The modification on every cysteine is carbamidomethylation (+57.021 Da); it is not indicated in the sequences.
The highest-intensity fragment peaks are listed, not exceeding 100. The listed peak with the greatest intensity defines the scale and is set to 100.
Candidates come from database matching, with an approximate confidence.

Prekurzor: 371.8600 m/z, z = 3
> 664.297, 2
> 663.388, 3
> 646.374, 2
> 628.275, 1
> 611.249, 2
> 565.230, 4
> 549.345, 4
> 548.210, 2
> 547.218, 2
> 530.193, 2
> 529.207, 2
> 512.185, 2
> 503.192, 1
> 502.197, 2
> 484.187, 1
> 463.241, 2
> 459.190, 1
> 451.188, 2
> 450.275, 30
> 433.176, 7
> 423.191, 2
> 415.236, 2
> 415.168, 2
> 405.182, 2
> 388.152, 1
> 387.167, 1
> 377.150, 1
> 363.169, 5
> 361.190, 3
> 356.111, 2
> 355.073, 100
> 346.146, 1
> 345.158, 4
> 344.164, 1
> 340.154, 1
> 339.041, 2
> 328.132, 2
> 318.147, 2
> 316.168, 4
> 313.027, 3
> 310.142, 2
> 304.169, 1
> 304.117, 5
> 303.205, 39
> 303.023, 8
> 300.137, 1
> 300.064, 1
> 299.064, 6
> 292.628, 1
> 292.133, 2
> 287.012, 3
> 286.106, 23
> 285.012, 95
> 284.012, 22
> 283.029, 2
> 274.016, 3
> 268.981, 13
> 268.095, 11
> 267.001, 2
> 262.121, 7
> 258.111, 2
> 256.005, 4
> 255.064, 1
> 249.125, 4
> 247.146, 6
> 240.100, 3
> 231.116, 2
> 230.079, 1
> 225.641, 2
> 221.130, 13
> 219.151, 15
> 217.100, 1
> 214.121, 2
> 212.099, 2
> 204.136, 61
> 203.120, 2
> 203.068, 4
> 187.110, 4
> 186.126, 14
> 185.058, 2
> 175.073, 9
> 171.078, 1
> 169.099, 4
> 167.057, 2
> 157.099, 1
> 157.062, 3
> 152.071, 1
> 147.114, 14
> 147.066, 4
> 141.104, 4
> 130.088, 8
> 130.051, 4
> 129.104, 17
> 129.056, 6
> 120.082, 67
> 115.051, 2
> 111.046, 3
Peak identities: [(120.082, "immonium F"), (204.136, "y2"), (303.205, "y3"), (450.275, "y4"), (286.106, "b3-H2O"), (129.104, "y1-H2O"), (147.114, "y1"), (186.126, "y2-H2O"), (175.073, "a2"), (130.088, "y1-NH3"), (433.176, "b4-H2O"), (304.117, "b3"), (363.169, "int TFN"), (345.158, "int TFN-H2O"), (187.110, "y2-NH3"), (203.068, "b2"), (565.230, "b5"), (549.345, "y5"), (361.190, "int FNV"), (663.388, "y6"), (451.188, "b4"), (185.058, "b2-H2O"), (547.218, "b5-H2O"), (664.297, "b6"), (225.641, "y4++"), (423.191, "a4"), (304.169, "int FVG")]
First choice: DSTFNVFVGK (99%)
Modifications: none | Precursor mass error: +7.1 ppm | Explained intensity: 45% | Residues the ladder does not order: D1-S2

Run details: Source organism: Homo sapiens. Proteins were cut into peptides with trypsin. Fragmentation method: HCD.